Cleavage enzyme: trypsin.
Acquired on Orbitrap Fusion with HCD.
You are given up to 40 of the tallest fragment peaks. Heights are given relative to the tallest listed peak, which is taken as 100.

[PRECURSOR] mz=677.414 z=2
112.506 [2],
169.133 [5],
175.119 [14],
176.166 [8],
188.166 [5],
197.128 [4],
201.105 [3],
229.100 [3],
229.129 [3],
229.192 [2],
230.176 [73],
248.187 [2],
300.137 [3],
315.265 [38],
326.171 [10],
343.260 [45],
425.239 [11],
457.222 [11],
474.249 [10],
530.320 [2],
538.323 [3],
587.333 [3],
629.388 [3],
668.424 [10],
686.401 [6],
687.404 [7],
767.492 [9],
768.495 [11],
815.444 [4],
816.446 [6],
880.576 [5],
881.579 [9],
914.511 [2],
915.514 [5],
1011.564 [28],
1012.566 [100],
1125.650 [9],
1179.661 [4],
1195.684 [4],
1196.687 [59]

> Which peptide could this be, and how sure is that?
[TMT6plex]-LPVEVIPMAR (confident, 99%)

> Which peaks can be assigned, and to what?
  175.119 y1
  474.249 y4
  587.333 y5
  686.401 y6
  815.444 y7
  914.511 y8
  1011.564 y9
  668.424 b4
  767.492 b5
  880.576 b6
  229.129 y2-NH3
  457.222 y4-NH3
  300.137 internal-PMA
  326.171 internal-PVE
  425.239 internal-PVEV
  538.323 internal-PVEVI